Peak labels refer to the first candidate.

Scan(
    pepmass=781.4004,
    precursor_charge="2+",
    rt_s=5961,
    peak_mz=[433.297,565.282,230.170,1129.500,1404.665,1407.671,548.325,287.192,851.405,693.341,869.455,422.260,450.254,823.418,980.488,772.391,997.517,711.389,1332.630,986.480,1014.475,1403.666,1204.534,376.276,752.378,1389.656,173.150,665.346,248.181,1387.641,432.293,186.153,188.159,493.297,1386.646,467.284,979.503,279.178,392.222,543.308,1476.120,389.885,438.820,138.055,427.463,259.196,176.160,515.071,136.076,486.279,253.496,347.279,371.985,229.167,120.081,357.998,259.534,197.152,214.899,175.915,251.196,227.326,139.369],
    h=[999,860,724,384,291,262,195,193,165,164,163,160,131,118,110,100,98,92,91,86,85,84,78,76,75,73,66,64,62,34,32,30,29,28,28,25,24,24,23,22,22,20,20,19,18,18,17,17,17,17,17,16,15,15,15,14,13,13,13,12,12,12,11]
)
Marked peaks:
- y2, 433.30
- b3, 565.28
- intact tag, 230.17
- b8, 1129.50
- y3, 548.33
- b1, 287.19
- b6, 851.41
- b4, 693.34
- y6, 869.46
- a2, 422.26
- b2, 450.25
- a6, 823.42
- y7-17, 980.49
- prec-18^2, 772.39
- y7, 997.52
- y4, 711.39
- a7, 986.48
- b7, 1014.48
- y1, 376.28
- a4, 665.35
- y7-18, 979.50
- a1, 259.20
- immonium Y, 136.08
Putative peptide: [TMT6plex]-GYDQSAYDGK[TMT6plex] (near certain)
Elemental formula: C63[13C]8H106N14[15N]2O23
Calculated monoisotopic mass: 1560.7826 Da
Mass error: +2.3 ppm
Matched intensity: 75%
Protein match: HLA class I histocompatibility antigen, C alpha chain (HLA-C, P10321)
Taxon: Homo sapiens
Observed mass: 1560.786 Da
Stretches of unproven order: S5-A6

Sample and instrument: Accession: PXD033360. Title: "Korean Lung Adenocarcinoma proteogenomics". The sample was taken from Homo sapiens. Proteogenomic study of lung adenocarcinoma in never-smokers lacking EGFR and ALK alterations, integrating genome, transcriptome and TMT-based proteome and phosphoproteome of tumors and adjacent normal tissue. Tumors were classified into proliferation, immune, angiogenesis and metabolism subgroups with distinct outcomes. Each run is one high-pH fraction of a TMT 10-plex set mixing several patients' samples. Sample conditions: material: lung tissue; clinical group: never-smoker lung adenocarcinoma without EGFR or ALK alteration; extract: tryptic peptides, high-pH reversed-phase fraction, global proteome; fraction: 3. Protein digestion was performed with trypsin. How were the spectra acquired? On Q Exactive, using HCD.